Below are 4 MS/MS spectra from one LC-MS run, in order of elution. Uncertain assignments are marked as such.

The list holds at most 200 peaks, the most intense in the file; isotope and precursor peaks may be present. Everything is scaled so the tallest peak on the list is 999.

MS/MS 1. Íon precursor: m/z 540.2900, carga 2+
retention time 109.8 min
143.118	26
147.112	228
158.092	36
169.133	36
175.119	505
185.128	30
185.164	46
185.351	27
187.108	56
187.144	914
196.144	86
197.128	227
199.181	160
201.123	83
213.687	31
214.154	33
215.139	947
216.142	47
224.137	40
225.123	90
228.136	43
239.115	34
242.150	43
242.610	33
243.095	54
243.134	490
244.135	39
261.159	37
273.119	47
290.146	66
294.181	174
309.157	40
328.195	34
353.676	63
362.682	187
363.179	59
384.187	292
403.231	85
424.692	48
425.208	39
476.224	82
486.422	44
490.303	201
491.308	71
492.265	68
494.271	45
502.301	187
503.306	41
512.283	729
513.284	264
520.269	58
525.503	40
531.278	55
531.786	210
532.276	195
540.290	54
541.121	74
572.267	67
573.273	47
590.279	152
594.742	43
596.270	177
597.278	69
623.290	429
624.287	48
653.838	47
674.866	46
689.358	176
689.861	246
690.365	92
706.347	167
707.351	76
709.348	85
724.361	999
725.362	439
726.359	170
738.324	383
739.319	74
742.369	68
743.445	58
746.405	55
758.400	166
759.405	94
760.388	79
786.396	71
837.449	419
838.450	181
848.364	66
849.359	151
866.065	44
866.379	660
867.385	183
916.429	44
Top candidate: EIIPDPVFK, carrying a sodium ion in place of a proton (+21.982 Da) at an undetermined site (confidence 90%)
Neutral mass: 1078.565 Da
Fragment annotation: 147.112 y_1; 215.139 a_2; 216.142 a_2 isotope; 225.123 b_2-H2O; 243.134 b_2; 244.135 b_2 isotope; 294.181 y_2; 353.676 y_6-H2O++; 362.682 y_6++; 490.303 y_4; 491.308 y_4 isotope; 531.278 p-H2O++; 540.290 p++; 572.267 b_5-H2O; 573.273 b_5-H2O isotope; 590.279 b_5; 706.347 y_6-H2O; 707.351 y_6-H2O isotope; 724.361 y_6; 725.362 y_6 isotope; 726.359 y_6 2nd isotope; 758.400 a_7; 759.405 a_7 isotope; 786.396 b_7; 837.449 y_7; 838.450 y_7 isotope

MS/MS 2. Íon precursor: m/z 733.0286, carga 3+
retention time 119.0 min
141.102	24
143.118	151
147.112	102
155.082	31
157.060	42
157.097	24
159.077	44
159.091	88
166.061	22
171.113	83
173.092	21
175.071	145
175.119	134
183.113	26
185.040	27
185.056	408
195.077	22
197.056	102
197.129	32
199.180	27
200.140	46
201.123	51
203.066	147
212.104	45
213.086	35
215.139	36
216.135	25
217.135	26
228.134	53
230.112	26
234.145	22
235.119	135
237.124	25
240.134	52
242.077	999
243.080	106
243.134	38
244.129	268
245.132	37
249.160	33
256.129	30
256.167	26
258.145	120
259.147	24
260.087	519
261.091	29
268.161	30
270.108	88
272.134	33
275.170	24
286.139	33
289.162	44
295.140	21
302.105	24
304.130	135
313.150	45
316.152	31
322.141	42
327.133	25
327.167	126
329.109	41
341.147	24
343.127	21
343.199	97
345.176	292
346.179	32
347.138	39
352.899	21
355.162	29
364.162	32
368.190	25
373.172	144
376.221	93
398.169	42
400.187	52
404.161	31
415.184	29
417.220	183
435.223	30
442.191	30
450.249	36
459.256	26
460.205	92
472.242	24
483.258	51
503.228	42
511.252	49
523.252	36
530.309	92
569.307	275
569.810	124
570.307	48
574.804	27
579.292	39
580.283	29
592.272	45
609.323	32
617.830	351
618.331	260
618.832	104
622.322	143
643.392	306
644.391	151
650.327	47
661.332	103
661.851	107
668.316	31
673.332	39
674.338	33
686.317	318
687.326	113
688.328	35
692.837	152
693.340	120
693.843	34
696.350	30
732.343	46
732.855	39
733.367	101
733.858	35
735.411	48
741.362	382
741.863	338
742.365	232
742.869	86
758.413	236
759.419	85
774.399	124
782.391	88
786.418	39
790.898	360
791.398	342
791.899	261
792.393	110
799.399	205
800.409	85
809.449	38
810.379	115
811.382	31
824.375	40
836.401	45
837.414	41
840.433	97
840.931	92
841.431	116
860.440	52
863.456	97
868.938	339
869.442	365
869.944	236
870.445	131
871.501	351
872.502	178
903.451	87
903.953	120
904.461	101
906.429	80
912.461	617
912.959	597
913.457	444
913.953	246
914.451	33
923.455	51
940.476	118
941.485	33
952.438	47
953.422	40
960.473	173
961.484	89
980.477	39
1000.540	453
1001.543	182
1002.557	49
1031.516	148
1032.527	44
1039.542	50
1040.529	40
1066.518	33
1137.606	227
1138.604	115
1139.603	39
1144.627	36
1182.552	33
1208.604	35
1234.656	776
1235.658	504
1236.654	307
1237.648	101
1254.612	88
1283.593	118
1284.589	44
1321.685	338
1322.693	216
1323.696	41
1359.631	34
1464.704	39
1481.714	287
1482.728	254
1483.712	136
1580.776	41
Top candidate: DSGLSGVVC(cam)SPHELDLLQNR isolated at M+1 (confidence 99%)
Calculated mass: 2195.0641 Da | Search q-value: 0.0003 | Neutral mass: 2196.064 Da (M+1 peak)
Fragment annotation: 143.118 internal GL-CO; 157.097 internal GV; 171.113 internal GL; 175.071 a_2; 175.119 y_1; 183.113 internal LS-H2O; 185.056 b_2-H2O; 201.123 internal LS; 203.066 b_2; 215.139 internal EL-CO; 235.119 internal PH; 240.134 internal SGL-H2O; 242.077 b_3-H2O; 243.080 b_3-H2O isotope; 243.134 internal EL; 244.129 internal SGV; 245.132 internal SGV isotope; 256.167 internal GVV; 258.145 internal SGL; 259.147 internal SGL isotope; 260.087 b_3; 261.091 b_3 isotope; 272.134 y_2-NH3; 289.162 y_2; 343.199 internal SGVV; 345.176 a_4; 346.179 a_4 isotope; 347.138 internal VC(cam)S; 355.162 b_4-H2O; 364.162 internal PHE; 373.172 b_4; 400.187 y_3-NH3; 417.220 y_3; 442.191 b_5-H2O; 460.205 b_5; 530.309 y_4; 569.307 y_9++; 569.810 y_9++ isotope; 570.307 y_9++ 2nd isotope; 592.272 internal PHELD; 609.323 y_10-NH3++; 617.830 y_10++; 618.331 y_10++ isotope; 618.832 y_10++ 2nd isotope; 643.392 y_5; 644.391 y_5 isotope; 741.362 y_12++; 741.863 y_12++ isotope; 742.365 y_12++ 2nd isotope; 742.869 y_12++ 3rd isotope; 758.413 y_6; 759.419 y_6 isotope; 782.391 y_13-NH3++; 790.898 y_13++; 791.398 y_13++ isotope; 791.899 y_13++ 2nd isotope; 840.433 y_14++; 840.931 y_14++ isotope; 841.431 y_14++ 2nd isotope; 860.440 y_15-NH3++; 868.938 y_15++; 869.442 y_15++ isotope; 869.944 y_15++ 2nd isotope; 870.445 y_15++ 3rd isotope; 871.501 y_7; 872.502 y_7 isotope; 903.451 y_16-H2O++; 903.953 y_16-NH3++; 904.461 y_16-NH3++ isotope; 912.461 y_16++; 912.959 y_16++ isotope; 913.457 y_16++ 2nd isotope; 913.953 y_16++ 3rd isotope; 960.473 y_17-NH3++; 1000.540 y_8; 1001.543 y_8 isotope; 1137.606 y_9; 1138.604 y_9 isotope; 1139.603 y_9 2nd isotope; 1234.656 y_10; 1235.658 y_10 isotope; 1236.654 y_10 2nd isotope; 1237.648 y_10 3rd isotope; 1321.685 y_11; 1322.693 y_11 isotope; 1323.696 y_11 2nd isotope; 1464.704 y_12-NH3; 1481.714 y_12; 1482.728 y_12 isotope; 1580.776 y_13

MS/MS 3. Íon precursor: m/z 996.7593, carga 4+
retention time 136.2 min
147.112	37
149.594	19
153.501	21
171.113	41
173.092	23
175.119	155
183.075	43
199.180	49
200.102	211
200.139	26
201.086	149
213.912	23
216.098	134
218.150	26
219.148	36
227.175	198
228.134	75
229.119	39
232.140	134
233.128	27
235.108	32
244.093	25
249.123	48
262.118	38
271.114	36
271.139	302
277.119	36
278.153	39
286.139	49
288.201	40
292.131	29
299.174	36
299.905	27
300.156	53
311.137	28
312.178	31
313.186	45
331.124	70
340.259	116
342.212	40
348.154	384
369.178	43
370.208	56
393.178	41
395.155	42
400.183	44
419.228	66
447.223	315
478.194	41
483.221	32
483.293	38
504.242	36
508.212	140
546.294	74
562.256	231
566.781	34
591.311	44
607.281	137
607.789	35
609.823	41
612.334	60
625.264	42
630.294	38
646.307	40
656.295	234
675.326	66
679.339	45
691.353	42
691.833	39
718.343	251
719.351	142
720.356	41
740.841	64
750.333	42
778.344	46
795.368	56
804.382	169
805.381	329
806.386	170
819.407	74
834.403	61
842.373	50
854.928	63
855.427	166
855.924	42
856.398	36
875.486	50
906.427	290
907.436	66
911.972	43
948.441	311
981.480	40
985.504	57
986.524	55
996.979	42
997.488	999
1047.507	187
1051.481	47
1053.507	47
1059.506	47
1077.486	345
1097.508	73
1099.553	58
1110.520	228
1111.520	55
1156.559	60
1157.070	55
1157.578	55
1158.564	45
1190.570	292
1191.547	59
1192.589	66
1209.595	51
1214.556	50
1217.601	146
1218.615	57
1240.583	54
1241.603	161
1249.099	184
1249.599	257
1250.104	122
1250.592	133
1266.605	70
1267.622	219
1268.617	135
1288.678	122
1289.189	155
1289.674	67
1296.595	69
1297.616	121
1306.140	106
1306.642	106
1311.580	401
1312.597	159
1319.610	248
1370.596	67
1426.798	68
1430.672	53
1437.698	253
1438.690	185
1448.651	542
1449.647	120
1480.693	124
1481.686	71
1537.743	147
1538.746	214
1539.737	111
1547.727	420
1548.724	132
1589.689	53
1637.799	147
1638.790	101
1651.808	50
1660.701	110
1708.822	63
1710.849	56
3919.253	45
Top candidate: AQAVIEFNLDGTILNANDNFLATVGYGLGDIQGQHHR isolated at M+2 (confidence 85%)
Calculated mass: 3980.9769 Da | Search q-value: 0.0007 | Neutral mass: 3983.008 Da (M+2 peak)
Fragment annotation: 175.119 y_1; 183.075 b_2-NH3; 200.102 b_2; 228.134 internal GLG; 271.139 b_3; 286.139 internal LDG; 312.178 y_2; 342.212 a_4; 370.208 b_4; 400.183 internal NLDG; 483.293 b_5; 504.242 internal IEFN; 612.334 b_6; 819.407 y_15++; 854.928 y_16++; 855.427 b_8-H2O; 986.524 b_9; 1047.507 y_9; 1156.559 y_21++; 1157.070 y_21++ isotope; 1157.578 y_21++ 2nd isotope; 1158.564 b_11; 1217.601 y_11; 1218.615 y_11 isotope; 1240.583 y_23-NH3++; 1241.603 b_12-H2O; 1249.099 y_23++; 1249.599 y_23++ isotope; 1250.104 y_23++ 2nd isotope; 1437.698 y_13; 1438.690 y_13 isotope; 1637.799 y_15; 1638.790 y_15 isotope

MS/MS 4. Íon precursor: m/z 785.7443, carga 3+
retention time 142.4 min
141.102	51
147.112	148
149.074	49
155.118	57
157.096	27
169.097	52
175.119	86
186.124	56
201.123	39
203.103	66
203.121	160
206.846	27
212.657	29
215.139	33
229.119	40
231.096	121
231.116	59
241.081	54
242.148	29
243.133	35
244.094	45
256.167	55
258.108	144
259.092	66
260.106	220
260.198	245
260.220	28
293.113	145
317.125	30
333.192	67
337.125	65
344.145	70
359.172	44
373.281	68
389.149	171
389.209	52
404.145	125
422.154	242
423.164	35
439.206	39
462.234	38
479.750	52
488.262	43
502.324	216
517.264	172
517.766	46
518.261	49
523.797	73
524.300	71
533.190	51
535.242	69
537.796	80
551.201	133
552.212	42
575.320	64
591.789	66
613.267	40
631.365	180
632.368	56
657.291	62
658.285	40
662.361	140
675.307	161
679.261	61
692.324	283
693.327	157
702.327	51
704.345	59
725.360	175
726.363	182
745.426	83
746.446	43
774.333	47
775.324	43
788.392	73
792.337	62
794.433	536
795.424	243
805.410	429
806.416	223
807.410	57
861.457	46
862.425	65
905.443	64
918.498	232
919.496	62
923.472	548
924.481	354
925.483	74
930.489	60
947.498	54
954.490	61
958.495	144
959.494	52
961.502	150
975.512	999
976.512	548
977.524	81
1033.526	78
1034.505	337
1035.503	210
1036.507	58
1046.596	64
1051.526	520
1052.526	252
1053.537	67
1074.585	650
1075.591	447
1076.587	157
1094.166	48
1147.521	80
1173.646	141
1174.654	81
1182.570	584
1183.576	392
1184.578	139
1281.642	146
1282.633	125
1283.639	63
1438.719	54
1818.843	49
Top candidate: TEFK(cam)ELLGVVMQEYEEIIK (confidence 70%)
Neutral mass: 2354.211 Da
Fragment annotation: 147.112 y_1; 157.096 internal GV; 203.103 a_2; 203.121 internal VM-CO; 215.139 internal EL-CO; 231.096 b_2; 231.116 internal VM; 241.081 internal EE-H2O; 243.133 internal EL; 256.167 internal GVV; 258.108 internal QE; 259.092 internal EE; 260.106 internal MQ; 260.198 y_2; 293.113 internal EY; 333.192 internal FK(cam); 359.172 internal VMQ; 373.281 y_3; 389.149 internal MQE; 389.209 y_6-NH3++; 404.145 internal EYE-H2O; 422.154 internal EYE; 462.234 y_7++; 479.750 b_8-NH3++; 488.262 b_8++; 502.324 y_4; 517.264 y_8-H2O++; 517.766 y_8-H2O++ isotope; 535.242 internal YEEI; 537.796 b_9++; 551.201 internal EYEE; 552.212 internal MQEY; 575.320 internal FK(cam)EL; 591.789 y_9++; 631.365 y_5; 632.368 y_5 isotope; 675.307 b_5-NH3; 692.324 b_5; 693.327 b_5 isotope; 788.392 b_6-NH3; 794.433 y_6; 805.410 b_6; 806.416 b_6 isotope; 918.498 b_7; 919.496 b_7 isotope; 923.472 y_7; 924.481 y_7 isotope; 925.483 y_7 2nd isotope; 958.495 b_8-NH3; 959.494 b_8-NH3 isotope; 975.512 b_8; 976.512 b_8 isotope; 977.524 b_8 2nd isotope; 1033.526 y_8-H2O; 1034.505 y_8-NH3; 1035.503 y_8-NH3 isotope; 1036.507 y_8-NH3 2nd isotope; 1051.526 y_8; 1052.526 y_8 isotope; 1053.537 y_8 2nd isotope; 1074.585 b_9; 1075.591 b_9 isotope; 1076.587 b_9 2nd isotope; 1173.646 b_10; 1174.654 b_10 isotope; 1182.570 y_9; 1183.576 y_9 isotope; 1184.578 y_9 2nd isotope; 1281.642 y_10

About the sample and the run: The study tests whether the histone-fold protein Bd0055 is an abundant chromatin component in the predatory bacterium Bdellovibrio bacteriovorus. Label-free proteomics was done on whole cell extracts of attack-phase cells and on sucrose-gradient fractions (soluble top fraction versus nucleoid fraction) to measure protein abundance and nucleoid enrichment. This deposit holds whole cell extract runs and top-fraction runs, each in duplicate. Recorded for this sample: organism: Bdellovibrio bacteriovorus; material: cells; extract: whole cell extract; method: Q Exactive, HCD, 120 min gradient. Peptides were produced with trypsin as the protease. Fragmented using HCD.